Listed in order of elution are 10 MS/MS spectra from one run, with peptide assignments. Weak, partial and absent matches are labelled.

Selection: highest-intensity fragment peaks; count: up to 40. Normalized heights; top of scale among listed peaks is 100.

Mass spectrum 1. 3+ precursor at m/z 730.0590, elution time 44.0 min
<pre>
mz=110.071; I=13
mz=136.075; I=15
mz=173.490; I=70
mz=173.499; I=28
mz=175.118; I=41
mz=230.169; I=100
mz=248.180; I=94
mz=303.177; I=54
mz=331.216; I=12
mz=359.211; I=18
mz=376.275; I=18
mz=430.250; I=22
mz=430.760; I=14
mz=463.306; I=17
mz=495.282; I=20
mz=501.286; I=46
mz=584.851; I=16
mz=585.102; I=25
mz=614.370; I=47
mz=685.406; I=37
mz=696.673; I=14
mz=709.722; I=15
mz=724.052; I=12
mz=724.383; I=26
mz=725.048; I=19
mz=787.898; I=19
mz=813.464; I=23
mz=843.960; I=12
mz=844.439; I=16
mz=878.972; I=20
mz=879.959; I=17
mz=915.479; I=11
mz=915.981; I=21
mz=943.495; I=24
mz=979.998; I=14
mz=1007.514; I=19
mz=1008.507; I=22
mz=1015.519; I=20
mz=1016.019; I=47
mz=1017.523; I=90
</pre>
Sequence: (tmt)-EAALAQQEEEK(tmt)AEQR
P(correct): 99%
Not ruled out: nothing close
Error: +0.7 ppm
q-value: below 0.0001
Stretches of unproven order: Q7-E9, K11-A12
Annotated peaks: 175.118: y1, 303.177: y2, 430.760: y5^2, 495.282: y6^2, 787.898: y11^2, 844.439: y12^2, 879.959: y13^2, 915.479: y14^2, 359.211: b1, 430.250: b2, 501.286: b3, 614.370: b4, 685.406: b5, 813.464: b6, 878.972: b12^2, 943.495: b13^2, 1007.514: b14^2, 331.216: a1, 724.052: precursor-H2O^3, 724.383: precursor-NH3^3, 230.169: intact tag, 915.981: y14^2 13C

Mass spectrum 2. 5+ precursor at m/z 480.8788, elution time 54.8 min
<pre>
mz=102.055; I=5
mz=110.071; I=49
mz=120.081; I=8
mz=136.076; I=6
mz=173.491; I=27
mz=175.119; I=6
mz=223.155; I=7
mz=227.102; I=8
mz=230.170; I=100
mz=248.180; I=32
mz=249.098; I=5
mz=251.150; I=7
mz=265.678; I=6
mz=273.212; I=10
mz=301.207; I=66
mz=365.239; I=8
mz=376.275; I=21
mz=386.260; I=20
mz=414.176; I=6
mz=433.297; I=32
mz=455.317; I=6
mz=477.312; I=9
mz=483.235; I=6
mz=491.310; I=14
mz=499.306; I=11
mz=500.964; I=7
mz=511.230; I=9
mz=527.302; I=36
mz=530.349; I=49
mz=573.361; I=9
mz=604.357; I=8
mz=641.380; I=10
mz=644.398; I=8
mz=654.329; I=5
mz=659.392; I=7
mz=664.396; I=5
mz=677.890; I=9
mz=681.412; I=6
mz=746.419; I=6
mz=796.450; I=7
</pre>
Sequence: (tmt)-APEPK(tmt)PEFHIHEPGK(tmt)
P(correct): 99%
Not ruled out: nothing close
Error: +0.3 ppm
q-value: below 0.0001
Stretches of unproven order: P2-E3, P4-K5, P6-E7
Annotated peaks: 376.275: y1, 433.297: y2, 530.349: y3, 265.678: y3^2, 659.392: y4, 796.450: y5, 301.207: b1, 527.302: b3, 491.310: b5^2, 604.357: b7^2, 677.890: b8^2, 746.419: b9^2, 641.380: y4-H2O, 273.212: a1, 499.306: a3, 223.155: internal HI-CO, 227.102: internal PE, 251.150: internal HI, 414.176: internal EFH, 455.317: internal PK(tmt), 511.230: internal PEFH, 681.412: internal PEPK(tmt), 102.055: immonium E, 110.071: immonium H, 120.081: immonium F, 230.170: intact tag

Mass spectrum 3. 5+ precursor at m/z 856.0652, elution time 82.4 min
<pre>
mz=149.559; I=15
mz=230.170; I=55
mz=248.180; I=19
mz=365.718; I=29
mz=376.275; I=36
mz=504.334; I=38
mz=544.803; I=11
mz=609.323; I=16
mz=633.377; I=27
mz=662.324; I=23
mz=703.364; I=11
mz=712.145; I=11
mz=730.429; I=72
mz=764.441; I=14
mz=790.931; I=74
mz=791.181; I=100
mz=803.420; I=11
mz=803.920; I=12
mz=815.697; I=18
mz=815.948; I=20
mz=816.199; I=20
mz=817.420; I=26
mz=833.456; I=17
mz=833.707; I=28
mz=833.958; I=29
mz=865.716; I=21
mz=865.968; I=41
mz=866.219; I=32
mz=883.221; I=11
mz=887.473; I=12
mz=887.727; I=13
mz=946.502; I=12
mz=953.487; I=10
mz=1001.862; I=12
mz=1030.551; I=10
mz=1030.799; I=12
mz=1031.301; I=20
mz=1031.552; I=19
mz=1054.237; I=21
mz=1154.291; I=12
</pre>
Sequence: (tmt)-ENK(tmt)EEETSIDAAEK(tmt)PK(tmt)EVTDVAESPEQK(tmt)
P(correct): 90%
Not ruled out: nothing close
Error: -2.0 ppm
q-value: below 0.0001
Stretches of unproven order: E1-E5, T7-S8, I9-D10, A11-D20, V21-A22, E23-S24
Annotated peaks: 376.275: y1, 504.334: y2, 633.377: y3, 730.429: y4, 365.718: y4^2, 946.502: y6, 544.803: b5^2, 609.323: b6^2, 703.364: b8^2, 817.420: b10^2, 1054.237: b20^3, 230.170: intact tag

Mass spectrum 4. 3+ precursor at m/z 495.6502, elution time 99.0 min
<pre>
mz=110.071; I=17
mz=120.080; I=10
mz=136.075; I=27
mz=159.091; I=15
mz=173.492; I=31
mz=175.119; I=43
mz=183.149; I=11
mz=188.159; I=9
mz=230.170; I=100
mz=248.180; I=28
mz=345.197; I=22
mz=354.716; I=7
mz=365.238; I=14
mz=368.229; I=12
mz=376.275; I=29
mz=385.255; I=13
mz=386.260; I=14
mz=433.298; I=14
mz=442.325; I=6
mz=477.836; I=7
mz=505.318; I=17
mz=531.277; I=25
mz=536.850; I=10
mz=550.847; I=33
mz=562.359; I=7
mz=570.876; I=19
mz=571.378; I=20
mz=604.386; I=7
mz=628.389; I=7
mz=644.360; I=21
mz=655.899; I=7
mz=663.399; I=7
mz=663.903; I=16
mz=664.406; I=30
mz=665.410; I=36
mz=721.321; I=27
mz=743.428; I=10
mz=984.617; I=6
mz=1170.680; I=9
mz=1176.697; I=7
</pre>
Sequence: (tmt)-DWLVK(tmt)PIR
P(correct): 99%
Not ruled out: nothing close
Error: +0.5 ppm
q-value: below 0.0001
Stretches of unproven order: P6-I7
Annotated peaks: 175.119: y1, 385.255: y3, 477.836: y6^2, 570.876: y7^2, 345.197: b1, 531.277: b2, 644.360: b3, 743.428: b4, 550.847: b5^2, 368.229: y3-NH3, 562.359: y7-NH3^2, 159.091: immonium W, 230.170: intact tag, 571.378: y7^2 13C

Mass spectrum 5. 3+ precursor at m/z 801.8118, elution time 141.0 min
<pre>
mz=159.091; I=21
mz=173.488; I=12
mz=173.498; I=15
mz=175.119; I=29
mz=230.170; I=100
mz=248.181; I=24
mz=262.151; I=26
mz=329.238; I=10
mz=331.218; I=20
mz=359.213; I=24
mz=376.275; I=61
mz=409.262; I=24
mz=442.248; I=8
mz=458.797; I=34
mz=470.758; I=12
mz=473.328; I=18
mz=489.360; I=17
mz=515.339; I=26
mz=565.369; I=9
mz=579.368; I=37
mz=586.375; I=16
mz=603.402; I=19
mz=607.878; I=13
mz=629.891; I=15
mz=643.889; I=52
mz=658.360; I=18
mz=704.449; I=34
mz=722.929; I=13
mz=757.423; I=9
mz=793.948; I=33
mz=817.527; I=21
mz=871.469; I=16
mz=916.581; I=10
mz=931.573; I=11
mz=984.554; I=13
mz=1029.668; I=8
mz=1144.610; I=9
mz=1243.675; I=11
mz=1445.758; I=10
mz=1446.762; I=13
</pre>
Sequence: (tmt)-TK(tmt)EVIQEWNLTNIK(tmt)
P(correct): 99%
Not ruled out: nothing close
Error: -0.3 ppm
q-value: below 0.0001
Stretches of unproven order: K2-E3
Annotated peaks: 376.275: y1, 489.360: y2, 603.402: y3, 704.449: y4, 931.573: y6, 331.218: b1, 409.262: b3^2, 916.581: b4, 458.797: b4^2, 1029.668: b5, 515.339: b5^2, 579.368: b6^2, 643.889: b7^2, 793.948: b9^2, 586.375: y3-NH3, 159.091: immonium W, 230.170: intact tag

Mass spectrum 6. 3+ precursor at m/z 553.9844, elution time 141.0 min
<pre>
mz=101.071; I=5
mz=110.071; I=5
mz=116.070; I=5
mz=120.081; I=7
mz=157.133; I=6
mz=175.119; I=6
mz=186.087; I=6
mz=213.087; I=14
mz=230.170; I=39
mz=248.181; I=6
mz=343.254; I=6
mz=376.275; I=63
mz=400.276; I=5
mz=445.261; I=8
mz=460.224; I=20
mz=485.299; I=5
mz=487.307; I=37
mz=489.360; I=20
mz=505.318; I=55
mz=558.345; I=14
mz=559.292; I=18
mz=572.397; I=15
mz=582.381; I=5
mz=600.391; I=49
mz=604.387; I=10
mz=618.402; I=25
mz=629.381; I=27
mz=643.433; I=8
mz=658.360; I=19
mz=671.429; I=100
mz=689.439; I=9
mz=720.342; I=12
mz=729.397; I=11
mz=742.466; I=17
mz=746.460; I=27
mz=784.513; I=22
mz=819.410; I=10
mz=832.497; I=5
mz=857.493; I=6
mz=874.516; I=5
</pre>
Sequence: (tmt)-TNLALVVGTNSWR
P(correct): 90%
Not ruled out: nothing close
Error: +0.4 ppm
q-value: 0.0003
Taxon: Sus scrofa
Stretches of unproven order: T1-N2, G8-W12
Annotated peaks: 175.119: y1, 720.342: y6, 819.410: y7, 445.261: b2, 558.345: b3, 629.381: b4, 742.466: b5, 230.170: intact tag
Likely interfering peptide: (tmt)-DDVVAPDLDLK(tmt) (3+), giving 376.275: y1, 460.224: b2, 489.360: y2, 559.292: b3, 604.387: y3, 658.360: b4, 729.397: b5, 832.497: y5

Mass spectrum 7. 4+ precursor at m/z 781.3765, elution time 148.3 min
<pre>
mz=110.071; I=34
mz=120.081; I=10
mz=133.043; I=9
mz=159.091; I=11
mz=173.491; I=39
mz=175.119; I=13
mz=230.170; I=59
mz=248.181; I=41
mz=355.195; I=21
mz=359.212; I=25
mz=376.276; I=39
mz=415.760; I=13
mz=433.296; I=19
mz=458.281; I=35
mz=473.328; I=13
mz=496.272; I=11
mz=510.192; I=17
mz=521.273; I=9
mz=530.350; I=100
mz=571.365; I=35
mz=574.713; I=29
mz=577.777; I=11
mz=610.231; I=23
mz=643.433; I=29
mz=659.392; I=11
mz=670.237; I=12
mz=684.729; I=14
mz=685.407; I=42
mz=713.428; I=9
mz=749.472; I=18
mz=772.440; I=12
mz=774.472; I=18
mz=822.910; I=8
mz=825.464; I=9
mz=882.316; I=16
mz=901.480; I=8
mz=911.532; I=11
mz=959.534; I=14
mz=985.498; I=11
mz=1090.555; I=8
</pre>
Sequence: (tmt)-EVINSEDGSDC(cam)GGTDVEFAHMLPGK(tmt)
P(correct): 99%
Not ruled out: nothing close
Error: +1.0 ppm
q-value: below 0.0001
Stretches of unproven order: D7-A19
Annotated peaks: 376.276: y1, 433.296: y2, 530.350: y3, 643.433: y4, 774.472: y5, 911.532: y6, 359.212: b1, 458.281: b2, 571.365: b3, 685.407: b4, 772.440: b5, 901.480: b6, 110.071: immonium H, 120.081: immonium F, 133.043: immonium C(cam), 230.170: intact tag

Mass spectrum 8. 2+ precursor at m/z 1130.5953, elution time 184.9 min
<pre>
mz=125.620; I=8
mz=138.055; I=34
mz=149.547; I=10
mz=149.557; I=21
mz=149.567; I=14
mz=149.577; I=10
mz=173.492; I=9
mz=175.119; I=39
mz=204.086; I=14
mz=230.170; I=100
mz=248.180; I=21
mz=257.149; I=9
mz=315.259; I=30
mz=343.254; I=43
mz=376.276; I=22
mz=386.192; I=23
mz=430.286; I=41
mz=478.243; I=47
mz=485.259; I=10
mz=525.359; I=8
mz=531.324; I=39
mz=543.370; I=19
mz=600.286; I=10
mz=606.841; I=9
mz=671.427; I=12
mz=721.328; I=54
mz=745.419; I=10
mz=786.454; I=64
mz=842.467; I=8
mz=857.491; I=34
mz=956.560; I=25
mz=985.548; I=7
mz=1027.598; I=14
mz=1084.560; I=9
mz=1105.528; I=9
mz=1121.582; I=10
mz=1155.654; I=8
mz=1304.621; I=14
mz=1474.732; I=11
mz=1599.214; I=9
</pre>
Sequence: (tmt)-LSLQDAVAQGVIDQDMATR
P(correct): 99%
Not ruled out: nothing close
Error: +1.3 ppm
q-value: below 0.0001
Stretches of unproven order: G10-D13, Q14-D15, M16-T18
Annotated peaks: 175.119: y1, 478.243: y4, 721.328: y6, 1105.528: y10, 1304.621: y12, 1474.732: y14, 343.254: b1, 430.286: b2, 543.370: b3, 671.427: b4, 786.454: b5, 857.491: b6, 956.560: b7, 1027.598: b8, 1155.654: b9, 525.359: b3-H2O, 315.259: a1, 1121.582: precursor-H2O^2, 230.170: intact tag

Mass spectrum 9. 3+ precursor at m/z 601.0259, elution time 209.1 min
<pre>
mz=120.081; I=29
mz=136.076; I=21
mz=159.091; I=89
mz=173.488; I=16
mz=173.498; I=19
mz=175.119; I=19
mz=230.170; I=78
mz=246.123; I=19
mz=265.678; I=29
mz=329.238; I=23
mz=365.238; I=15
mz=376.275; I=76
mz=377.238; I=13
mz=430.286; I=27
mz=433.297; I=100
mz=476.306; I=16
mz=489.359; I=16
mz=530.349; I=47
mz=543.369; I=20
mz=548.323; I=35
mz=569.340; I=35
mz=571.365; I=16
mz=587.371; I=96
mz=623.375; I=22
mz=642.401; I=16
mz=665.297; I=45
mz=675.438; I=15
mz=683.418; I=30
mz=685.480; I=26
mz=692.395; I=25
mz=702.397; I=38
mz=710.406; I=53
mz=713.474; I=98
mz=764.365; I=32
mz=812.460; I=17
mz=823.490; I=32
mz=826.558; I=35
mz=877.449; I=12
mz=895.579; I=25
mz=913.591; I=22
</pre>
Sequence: (tmt)-VTIGLLSWDGPGK(tmt)
P(correct): 99%
Not ruled out: nothing close
Error: +0.4 ppm
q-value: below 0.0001
Stretches of unproven order: G4-L5
Annotated peaks: 376.275: y1, 433.297: y2, 530.349: y3, 265.678: y3^2, 587.371: y4, 702.397: y5, 329.238: b1, 430.286: b2, 543.369: b3, 713.474: b5, 826.558: b6, 913.591: b7, 895.579: b7-H2O, 685.480: a5, 159.091: immonium W, 230.170: intact tag

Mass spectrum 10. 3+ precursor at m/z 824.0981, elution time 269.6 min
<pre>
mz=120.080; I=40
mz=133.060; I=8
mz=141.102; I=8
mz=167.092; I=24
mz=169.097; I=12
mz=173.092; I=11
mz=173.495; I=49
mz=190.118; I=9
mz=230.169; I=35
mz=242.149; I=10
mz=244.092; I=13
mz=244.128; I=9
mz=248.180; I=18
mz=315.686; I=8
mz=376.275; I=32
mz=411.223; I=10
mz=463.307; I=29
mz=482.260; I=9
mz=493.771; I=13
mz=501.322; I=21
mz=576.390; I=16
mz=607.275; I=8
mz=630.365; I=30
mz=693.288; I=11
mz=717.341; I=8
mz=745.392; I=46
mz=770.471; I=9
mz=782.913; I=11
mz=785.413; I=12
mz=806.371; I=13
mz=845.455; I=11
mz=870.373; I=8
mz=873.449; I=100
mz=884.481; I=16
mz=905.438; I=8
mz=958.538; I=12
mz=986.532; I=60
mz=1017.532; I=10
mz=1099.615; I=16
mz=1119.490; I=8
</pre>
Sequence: (tmt)-MQQQQPLRSVM(ox)TEEYK(tmt)
P(correct): 60%
Not ruled out: nothing close
Annotated peaks: 376.275: y1, 745.392: b4, 873.449: b5, 845.455: a5, 230.169: intact tag

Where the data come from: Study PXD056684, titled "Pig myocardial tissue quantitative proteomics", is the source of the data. Origin (species): Sus scrofa domesticus. The study asks how low cumulative doses of doxorubicin affect the myocardium of pigs with pre-existing left ventricular pressure overload from aortic banding. Sixteen pigs were split into control, doxorubicin, banding and banding plus doxorubicin groups, and the heart tissue was analysed by TMT10plex quantitative proteomics, with groups mixed within each multiplex run. Myocardial proteins were digested with trypsin on 30K filters and labelled with TMT10plex. Peptides were separated on a 50 cm C18 nano-column with a 300 min gradient and analysed on an Orbitrap Fusion by DDA with HCD fragmentation. Sample details: strain: Large White; material: myocardial tissue. Protein cleavage by trypsin. Which instrument and fragmentation? Orbitrap Fusion and HCD.